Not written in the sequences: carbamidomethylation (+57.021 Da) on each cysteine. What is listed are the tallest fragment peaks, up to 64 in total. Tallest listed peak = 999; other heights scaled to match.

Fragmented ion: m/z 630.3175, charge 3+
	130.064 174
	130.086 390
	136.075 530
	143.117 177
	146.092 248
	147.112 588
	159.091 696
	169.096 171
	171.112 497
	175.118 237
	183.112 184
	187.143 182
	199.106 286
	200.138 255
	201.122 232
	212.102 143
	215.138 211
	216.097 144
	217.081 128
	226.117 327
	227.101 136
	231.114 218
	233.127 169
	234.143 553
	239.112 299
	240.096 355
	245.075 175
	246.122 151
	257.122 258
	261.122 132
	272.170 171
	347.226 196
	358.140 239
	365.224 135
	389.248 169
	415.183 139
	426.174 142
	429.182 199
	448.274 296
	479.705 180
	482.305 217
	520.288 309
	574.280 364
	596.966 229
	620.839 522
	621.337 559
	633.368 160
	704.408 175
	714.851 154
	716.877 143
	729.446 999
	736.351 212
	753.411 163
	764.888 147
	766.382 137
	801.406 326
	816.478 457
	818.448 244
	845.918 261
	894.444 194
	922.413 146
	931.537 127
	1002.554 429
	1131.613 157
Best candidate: TPYVCHAELNAIMNKK
Estimated confidence: confident
Calculated mass: 1887.9335 Da
Matched intensity: 27%
Bonds covered: 12 of 15
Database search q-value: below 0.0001
Taxon: Sparus aurata
Explained peaks:
	130.064 174 none
	130.086 390 y1-NH3
	136.075 530 Y immonium
	143.117 177 none
	146.092 248 none
	147.112 588 y1
	159.091 696 none
	169.096 171 none
	171.112 497 a2
	175.118 237 none
	183.112 184 none
	187.143 182 none
	199.106 286 b2
	200.138 255 none
	201.122 232 none
	212.102 143 none
	215.138 211 none
	216.097 144 none
	217.081 128 none
	226.117 327 none
	227.101 136 none
	231.114 218 none
	233.127 169 none
	234.143 553 none
	239.112 299 none
	240.096 355 none
	245.075 175 none
	246.122 151 none
	257.122 258 none
	261.122 132 none
	272.170 171 none
	347.226 196 none
	358.140 239 none
	365.224 135 none
	389.248 169 y3
	415.183 139 b7++
	426.174 142 none
	429.182 199 none
	448.274 296 none
	479.705 180 b8++
	482.305 217 none
	520.288 309 y4
	574.280 364 none
	596.966 229 none
	620.839 522 none
	621.337 559 none
	633.368 160 y5
	704.408 175 y6
	714.851 154 y12++
	716.877 143 none
	729.446 999 none
	736.351 212 none
	753.411 163 none
	764.888 147 none
	766.382 137 none
	801.406 326 none
	816.478 457 none
	818.448 244 y7
	845.918 261 y14++
	894.444 194 y15++
	922.413 146 none
	931.537 127 y8
	1002.554 429 none
	1131.613 157 y10

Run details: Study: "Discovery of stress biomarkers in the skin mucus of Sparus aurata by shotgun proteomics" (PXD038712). Sample from Sparus aurata. Recorded for this sample: material: skin mucus; treatment: hypoxia. Peptides were produced with trypsin as the protease. Mass spectrometer used: Q Exactive.